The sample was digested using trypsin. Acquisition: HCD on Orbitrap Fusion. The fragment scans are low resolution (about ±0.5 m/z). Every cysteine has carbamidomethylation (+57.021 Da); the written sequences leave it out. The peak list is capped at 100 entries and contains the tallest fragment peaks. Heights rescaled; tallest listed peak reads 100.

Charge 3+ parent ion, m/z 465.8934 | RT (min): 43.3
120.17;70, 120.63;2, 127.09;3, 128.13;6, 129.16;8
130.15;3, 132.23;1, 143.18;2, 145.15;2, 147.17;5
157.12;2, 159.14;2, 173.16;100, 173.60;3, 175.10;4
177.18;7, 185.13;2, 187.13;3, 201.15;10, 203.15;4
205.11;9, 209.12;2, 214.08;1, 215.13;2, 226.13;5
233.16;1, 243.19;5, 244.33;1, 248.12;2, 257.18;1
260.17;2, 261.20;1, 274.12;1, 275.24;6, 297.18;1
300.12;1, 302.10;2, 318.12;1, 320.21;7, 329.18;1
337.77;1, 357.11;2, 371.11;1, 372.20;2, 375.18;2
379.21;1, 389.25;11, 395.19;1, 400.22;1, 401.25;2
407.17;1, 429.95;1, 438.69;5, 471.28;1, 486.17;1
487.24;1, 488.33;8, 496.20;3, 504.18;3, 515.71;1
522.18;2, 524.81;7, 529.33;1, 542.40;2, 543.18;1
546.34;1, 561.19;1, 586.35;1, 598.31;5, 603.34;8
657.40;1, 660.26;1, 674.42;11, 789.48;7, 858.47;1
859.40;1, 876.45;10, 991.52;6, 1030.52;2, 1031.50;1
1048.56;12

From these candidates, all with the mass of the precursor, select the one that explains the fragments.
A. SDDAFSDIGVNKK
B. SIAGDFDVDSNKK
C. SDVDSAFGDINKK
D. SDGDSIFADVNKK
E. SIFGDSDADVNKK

E

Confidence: confident
Ions assigned: 147.17 = y1, 275.24 = y2, 389.25 = y3, 488.33 = y4, 603.34 = y5, 674.42 = y6, 789.48 = y7, 876.45 = y8, 438.69 = y8 2+, 991.52 = y9, 496.20 = y9 2+, 1048.56 = y10, 524.81 = y10 2+, 598.31 = y11 2+, 201.15 = b2, 504.18 = b10 2+, 129.16 = y1-H2O, 372.20 = y3-NH3, 1030.52 = y10-H2O, 173.16 = a2, 320.21 = a3, 120.17 = imm F, 1031.50 = y10-H2O M+1